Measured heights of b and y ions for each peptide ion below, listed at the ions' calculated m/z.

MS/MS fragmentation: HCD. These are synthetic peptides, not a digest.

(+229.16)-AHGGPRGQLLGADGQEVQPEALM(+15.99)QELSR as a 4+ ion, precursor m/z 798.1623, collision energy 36
175.119;8 y1
262.151;7 y2
301.207;7 b1
368.547;2 b9^3+
375.235;7 y3
403.235;1 b6^2+
406.242;2 b10^3+
425.249;4 b11^3+
438.266;5 b2
448.928;3 b12^3+
487.270;11 b13^3+
495.288;2 b3
495.775;7 b8^2+
504.278;5 y4
506.278;8 b14^3+
548.964;4 b15^3+
552.309;21 b4
591.978;14 b16^3+
595.298;21 y10^2+
608.859;36 b10^2+
632.336;10 y5
637.370;32 b11^2+
672.889;32 b12^2+
730.402;69 b13^2+
758.913;30 b14^2+
779.372;12 y6
822.942;54 b15^2+
887.463;100 b16^2+
892.456;6 y7
936.997;23 b17^2+
963.493;12 y8
990.543;3 b8
1001.027;20 b18^2+
1092.535;4 y9
1114.074;2 b20^2+
1189.588;61 y10
1317.647;9 y11
1319.666;3 y24^2+
1459.797;2 b13

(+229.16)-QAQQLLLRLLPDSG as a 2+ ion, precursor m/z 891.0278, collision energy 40
163.071;3 y2
278.098;4 y3
358.229;100 b1
375.151;40 y4
429.266;40 b2
488.235;7 y5
557.324;46 b3
590.872;60 b8^2+
647.414;24 b9^2+
685.383;81 b4
703.956;18 b10^2+
752.482;7 b11^2+
757.420;12 y7
798.467;83 b5
809.996;35 b12^2+
870.504;8 y8
911.551;54 b6
983.588;10 y9
1024.635;18 b7
1096.672;10 y10
1180.736;4 b8
1224.731;11 y11
1352.790;14 y12
1423.827;22 y13

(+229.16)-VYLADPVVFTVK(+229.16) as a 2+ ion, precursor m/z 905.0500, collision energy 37
329.239;47 b1
376.276;40 y1
475.344;19 y2
492.302;45 b2
576.392;24 y3
605.386;33 b3
676.423;21 b4
723.460;29 y4
791.450;100 b5
822.529;16 y5
888.503;4 b6
921.597;3 y6
987.571;13 b7
1018.650;58 y7
1086.640;9 b8
1133.677;9 y8
1204.714;8 y9
1233.708;4 b9
1317.798;4 y10
1334.756;2 b10
1480.861;6 y11

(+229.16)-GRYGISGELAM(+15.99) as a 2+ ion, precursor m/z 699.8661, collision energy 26
166.053;21 y1
237.090;19 y2
350.174;5 y3
432.250;3 b6^2+
443.293;2 b2
460.761;2 b7^2+
525.282;33 b8^2+
536.238;1 y5
581.825;42 b9^2+
617.343;100 b10^2+
623.271;3 y6
776.462;4 b5
863.494;2 b6
920.515;2 b7
1049.558;17 b8
1162.642;16 b9
1233.679;20 b10

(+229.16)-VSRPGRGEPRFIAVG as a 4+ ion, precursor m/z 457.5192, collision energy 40
175.108;26 y2
286.690;49 b3^2+
294.854;14 b6^3+
313.861;8 b7^3+
329.239;31 b1
331.703;25 y6^2+
356.875;54 b8^3+
363.727;8 b5^2+
416.271;17 b2
441.260;91 b10^3+
441.777;9 b6^2+
470.288;23 b7^2+
490.283;65 b11^3+
506.297;5 y5
527.977;100 b12^3+
534.809;46 b8^2+
551.312;6 y10^2+
551.656;26 b13^3+
572.372;5 b3
583.336;11 b9^2+
628.349;22 y12^2+
734.920;6 b11^2+
759.451;26 y7
791.462;8 b12^2+

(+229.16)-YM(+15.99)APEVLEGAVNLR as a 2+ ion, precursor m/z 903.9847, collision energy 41
175.119;73 y1
288.203;19 y2
393.234;100 b1
402.246;12 y3
501.314;9 y4
540.269;26 b2
572.352;9 y5
611.306;15 b3
629.373;80 y6
758.416;14 y7
837.401;21 b5
871.500;20 y8
936.470;19 b6
970.568;26 y9
1049.554;4 b7
1099.611;6 y10
1196.663;46 y11
1267.700;21 y12
1306.655;1 b10

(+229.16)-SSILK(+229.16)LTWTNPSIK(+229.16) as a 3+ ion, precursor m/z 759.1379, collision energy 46
317.202;22 b1
337.226;3 y4^2+
376.276;100 y1
404.234;62 b2
489.360;27 y2
494.334;62 b5^2+
517.318;65 b3
550.876;24 b6^2+
576.392;24 y3
601.400;31 b7^2+
630.402;47 b4
673.445;82 y4
694.439;4 b8^2+
744.963;3 b9^2+
787.488;13 y5
801.985;9 b10^2+
888.535;9 y6
987.660;12 b5
1074.615;4 y7
1100.744;3 b6
1175.662;3 y8
1201.792;3 b7

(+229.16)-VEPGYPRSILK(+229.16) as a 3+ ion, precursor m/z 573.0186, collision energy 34
376.276;17 y1
458.281;50 b2
489.360;17 y2
514.790;17 b7^2+
612.355;17 b4
630.387;100 y9^2+
689.476;17 y4
694.909;17 y10^2+
775.419;17 b5

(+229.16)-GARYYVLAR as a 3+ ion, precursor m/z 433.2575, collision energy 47
175.119;100 y1
246.156;19 y2
257.669;35 b3^2+
287.192;24 b1
339.200;12 b4^2+
358.229;29 b2
359.240;30 y3
420.732;20 b5^2+
458.309;25 y4
470.266;4 b6^2+
621.372;7 y5
784.435;11 y6

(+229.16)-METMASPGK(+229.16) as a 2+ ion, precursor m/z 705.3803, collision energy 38
361.211;28 b1
376.276;24 y1
433.297;9 y2
490.253;41 b2
530.350;100 y3
591.301;23 b3
617.382;38 y4
688.419;32 y5
722.341;34 b4
793.379;38 b5
819.460;15 y6
880.411;39 b6
920.507;19 y7
1049.550;11 y8

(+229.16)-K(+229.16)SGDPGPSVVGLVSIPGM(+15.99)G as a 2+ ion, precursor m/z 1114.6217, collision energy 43
223.075;21 y2
280.096;16 y3
377.149;36 y4
490.233;3 y5
587.428;17 b1
642.372;29 b9^2+
674.460;4 b2
691.906;14 b10^2+
720.417;23 b11^2+
731.482;4 b3
776.959;3 b12^2+
846.509;100 b4
1000.583;8 b6
1184.668;4 b8
1283.736;3 b9
1439.826;3 b11

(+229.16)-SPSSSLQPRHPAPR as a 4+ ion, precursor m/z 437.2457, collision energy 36
175.119;38 y1
220.634;27 y4^2+
272.172;36 y2
289.164;3 y5^2+
317.202;100 b1
343.209;25 y3
357.877;3 y9^3+
367.214;4 y6^2+
415.741;80 y7^2+
440.262;54 y4
477.260;4 y13^3+
479.770;36 y8^2+
501.287;27 b3
536.312;42 y9^2+
577.320;22 y5
579.828;46 y10^2+
585.327;22 b9^2+
588.319;22 b4
623.344;51 y11^2+
653.857;6 b10^2+
666.860;10 y12^2+
675.351;33 b5
788.435;10 b6
916.494;7 b7

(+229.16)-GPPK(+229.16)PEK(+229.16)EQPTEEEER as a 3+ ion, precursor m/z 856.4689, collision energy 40
175.119;100 y1
287.192;35 b1
304.162;44 y2
384.244;10 b2
419.781;9 b4^2+
433.204;18 y3
562.247;14 y4
711.458;8 b7^2+
775.979;15 b8^2+
816.899;7 y11^2+
838.555;13 b4
840.008;16 b9^2+
865.426;21 y12^2+
889.390;34 y7
1017.448;11 y8
1068.101;8 b13^2+
1092.581;14 y14^2+
1132.623;8 b14^2+
1141.107;16 y15^2+
1146.491;13 y9
1197.144;24 b15^2+

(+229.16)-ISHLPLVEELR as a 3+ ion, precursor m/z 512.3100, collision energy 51
175.119;34 y1
284.176;4 b3^2+
288.203;32 y2
343.254;66 b1
417.246;8 y3
430.286;100 b2
546.288;7 y4
567.345;25 b3
645.357;16 y5
680.429;2 b4
758.441;11 y6
855.493;7 y7